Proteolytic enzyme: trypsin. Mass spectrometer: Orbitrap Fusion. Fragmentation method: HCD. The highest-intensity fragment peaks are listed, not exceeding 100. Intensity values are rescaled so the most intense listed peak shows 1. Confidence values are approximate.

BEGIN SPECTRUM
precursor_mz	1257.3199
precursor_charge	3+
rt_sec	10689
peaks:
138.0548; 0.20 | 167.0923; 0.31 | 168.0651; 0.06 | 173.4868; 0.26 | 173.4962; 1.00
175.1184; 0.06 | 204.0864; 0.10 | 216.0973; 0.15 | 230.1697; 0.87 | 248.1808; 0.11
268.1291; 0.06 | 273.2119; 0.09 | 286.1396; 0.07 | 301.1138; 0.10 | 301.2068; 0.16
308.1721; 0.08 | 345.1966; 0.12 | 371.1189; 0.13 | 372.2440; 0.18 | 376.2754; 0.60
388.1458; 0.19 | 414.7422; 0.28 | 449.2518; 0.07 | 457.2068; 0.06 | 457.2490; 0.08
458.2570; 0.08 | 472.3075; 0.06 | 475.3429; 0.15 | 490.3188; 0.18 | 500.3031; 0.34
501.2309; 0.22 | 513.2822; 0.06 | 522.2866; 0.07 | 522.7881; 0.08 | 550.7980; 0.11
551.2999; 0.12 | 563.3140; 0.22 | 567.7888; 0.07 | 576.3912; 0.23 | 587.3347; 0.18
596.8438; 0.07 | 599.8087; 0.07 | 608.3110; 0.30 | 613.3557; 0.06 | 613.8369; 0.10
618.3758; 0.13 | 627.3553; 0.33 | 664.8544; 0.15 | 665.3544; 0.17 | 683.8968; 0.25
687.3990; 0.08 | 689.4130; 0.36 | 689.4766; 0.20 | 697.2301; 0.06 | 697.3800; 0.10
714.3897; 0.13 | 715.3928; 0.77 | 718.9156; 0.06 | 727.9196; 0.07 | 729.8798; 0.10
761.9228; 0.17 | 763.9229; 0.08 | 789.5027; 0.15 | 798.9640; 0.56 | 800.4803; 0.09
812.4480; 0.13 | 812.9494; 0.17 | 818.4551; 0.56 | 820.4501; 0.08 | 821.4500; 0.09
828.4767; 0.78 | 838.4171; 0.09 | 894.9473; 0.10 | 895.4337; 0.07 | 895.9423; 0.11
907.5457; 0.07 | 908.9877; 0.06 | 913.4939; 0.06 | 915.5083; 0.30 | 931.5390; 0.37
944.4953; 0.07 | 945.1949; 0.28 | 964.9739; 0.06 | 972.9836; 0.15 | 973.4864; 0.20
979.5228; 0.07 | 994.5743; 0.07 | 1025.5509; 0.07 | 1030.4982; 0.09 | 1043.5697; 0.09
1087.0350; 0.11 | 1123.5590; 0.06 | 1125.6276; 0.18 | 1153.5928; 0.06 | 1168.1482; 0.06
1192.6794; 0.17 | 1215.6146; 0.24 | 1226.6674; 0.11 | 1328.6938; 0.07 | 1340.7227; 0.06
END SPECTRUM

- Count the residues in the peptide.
  The peptide is 31 residues long.

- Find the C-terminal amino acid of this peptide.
  It is lysine (K).

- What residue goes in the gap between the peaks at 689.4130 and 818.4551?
  The gap is 129.0421, which matches glutamate (E), residue mass 129.0426.

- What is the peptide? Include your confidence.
  [TMT6plex]-AAQSQLSQGDLVVAIDGVNTDTMTH[Carbamidomethyl]LEAQNK[TMT6plex], probability 0.90

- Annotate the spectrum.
  230.1697 [tag ion]; 828.4767 [b6]; 715.3928 [b5]; 376.2754 [y1]; 818.4551 [y5]; 931.5390 [y6]; 689.4130 [y4]; 500.3031 [b3]; 915.5083 [b7]; 1215.6146 [b10]; 563.3140 [y7++]; 973.4864 [y15++ isotope]; 388.1458 [int. SQGD]; 490.3188 [y2]; 372.2440 [b2]; 1125.6276 [y7]; 587.3347 [b4]; 301.2068 [b1]; 972.9836 [y15++]; 618.3758 [y3]; 1087.0350 [y17++]; 1226.6674 [y8]; 729.8798 [y10++]; 301.1138 [int. QGD]; 697.3800 [b5-H2O]; 613.8369 [y8++]; 894.9473 [y13++]; 1043.5697 [b8]; 273.2119 [a1]; 1030.4982 [y16++]; 800.4803 [a6]; 687.3990 [a5]; 286.1396 [int. GDL]; 1328.6938 [b11]; 1025.5509 [b8-H2O]; 472.3075 [a3]